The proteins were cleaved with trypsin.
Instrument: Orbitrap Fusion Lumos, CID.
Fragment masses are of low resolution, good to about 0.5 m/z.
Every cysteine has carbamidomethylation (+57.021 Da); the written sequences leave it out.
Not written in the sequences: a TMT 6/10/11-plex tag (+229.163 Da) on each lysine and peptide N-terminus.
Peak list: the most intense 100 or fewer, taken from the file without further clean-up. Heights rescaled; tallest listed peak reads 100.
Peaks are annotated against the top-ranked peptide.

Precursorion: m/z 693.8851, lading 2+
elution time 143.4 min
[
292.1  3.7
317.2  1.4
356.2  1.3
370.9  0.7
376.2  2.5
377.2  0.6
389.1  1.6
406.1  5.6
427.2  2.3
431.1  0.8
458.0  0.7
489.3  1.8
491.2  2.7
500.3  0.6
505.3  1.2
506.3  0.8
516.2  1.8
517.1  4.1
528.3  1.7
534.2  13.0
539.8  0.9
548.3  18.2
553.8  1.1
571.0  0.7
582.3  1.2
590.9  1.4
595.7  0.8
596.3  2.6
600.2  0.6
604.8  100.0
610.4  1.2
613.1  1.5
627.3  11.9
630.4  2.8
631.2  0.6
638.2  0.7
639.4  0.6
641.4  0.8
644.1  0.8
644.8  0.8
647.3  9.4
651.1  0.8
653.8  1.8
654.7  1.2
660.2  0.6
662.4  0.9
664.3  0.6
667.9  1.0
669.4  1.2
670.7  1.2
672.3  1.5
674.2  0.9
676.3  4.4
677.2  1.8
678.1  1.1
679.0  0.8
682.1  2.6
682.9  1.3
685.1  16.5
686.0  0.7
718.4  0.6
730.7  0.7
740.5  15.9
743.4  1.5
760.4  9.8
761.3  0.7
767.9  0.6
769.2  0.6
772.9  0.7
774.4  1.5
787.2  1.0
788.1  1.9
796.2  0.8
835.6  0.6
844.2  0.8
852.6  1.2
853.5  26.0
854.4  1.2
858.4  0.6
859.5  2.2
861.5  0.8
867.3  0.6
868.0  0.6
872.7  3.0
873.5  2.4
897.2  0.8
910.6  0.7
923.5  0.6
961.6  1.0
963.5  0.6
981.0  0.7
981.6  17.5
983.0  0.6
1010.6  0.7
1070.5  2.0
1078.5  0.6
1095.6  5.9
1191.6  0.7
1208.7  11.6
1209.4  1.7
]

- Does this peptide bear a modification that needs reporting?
  Negative.

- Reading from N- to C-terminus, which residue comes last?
  It is cysteine (C).

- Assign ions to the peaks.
  292.1 is y2 +LC, 406.1 is y3 +N, 534.2 is y4 +Q, 647.3 is y5 +L, 760.4 is y6 +L, 859.5 is y7 +V, 627.3 is b4, 740.5 is b5 +L, 853.5 is b6 +L, 981.6 is b7 +Q, 1095.6 is b8 +N, 1208.7 is b9 +L, 517.1 is y4-NH3, 630.4 is y5-NH3, 685.1 is precursor-H2O^2+, 631.2 is y5-NH3 iso1, 761.3 is y6 iso1, 854.4 is b6 iso1

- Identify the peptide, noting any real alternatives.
  SPNVLLQNLC
Estimated confidence: 99%
Other possibilities: none in contention

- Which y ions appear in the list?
  y2, y3, y4, y5, y6 and y7.